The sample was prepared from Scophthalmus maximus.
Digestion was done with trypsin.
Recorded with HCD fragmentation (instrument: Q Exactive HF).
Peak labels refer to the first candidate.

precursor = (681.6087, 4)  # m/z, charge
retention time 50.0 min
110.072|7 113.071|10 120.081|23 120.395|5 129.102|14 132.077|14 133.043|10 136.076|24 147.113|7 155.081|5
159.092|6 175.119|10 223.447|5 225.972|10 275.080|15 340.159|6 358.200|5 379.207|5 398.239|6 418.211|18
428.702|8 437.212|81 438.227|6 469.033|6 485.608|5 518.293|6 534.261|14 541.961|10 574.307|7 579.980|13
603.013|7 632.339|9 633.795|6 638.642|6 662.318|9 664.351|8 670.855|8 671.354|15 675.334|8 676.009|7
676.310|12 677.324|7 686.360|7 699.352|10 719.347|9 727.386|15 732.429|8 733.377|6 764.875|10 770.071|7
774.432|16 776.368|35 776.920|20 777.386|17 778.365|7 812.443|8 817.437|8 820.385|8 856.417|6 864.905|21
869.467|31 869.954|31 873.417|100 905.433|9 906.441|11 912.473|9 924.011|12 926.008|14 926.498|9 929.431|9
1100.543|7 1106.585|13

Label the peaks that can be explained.
y1 175.119; y5 534.261; y6 662.318; y7 719.347; y8 776.368; y9 873.417; y9²⁺ 437.212; y11 1100.543; y23³⁺ 774.432; b2 275.080; b10 1106.585; b12²⁺ 670.855; b13²⁺ 727.386; b14²⁺ 776.920; b14³⁺ 518.293; b15²⁺ 812.443; b15³⁺ 541.961; b16²⁺ 869.467; b16³⁺ 579.980; b17²⁺ 926.008; y9-NH3²⁺ 428.702; int. PG 155.081; int. PGGQ 340.159; int. GLHA 379.207; int. LVAN 398.239; immonium H 110.072; immonium C(cam) 133.043

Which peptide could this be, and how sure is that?
NC(+57.02)QLLGLHAVPHLVANLPGGQSQSGR (confidence 99%)

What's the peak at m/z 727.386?
m/z 727.386 = b13²⁺; the first 13 residues (NCQLLGLHAVPHL), charge 2+.

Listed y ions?
y1, y5, y6, y7, y8, y9, y11 and y23.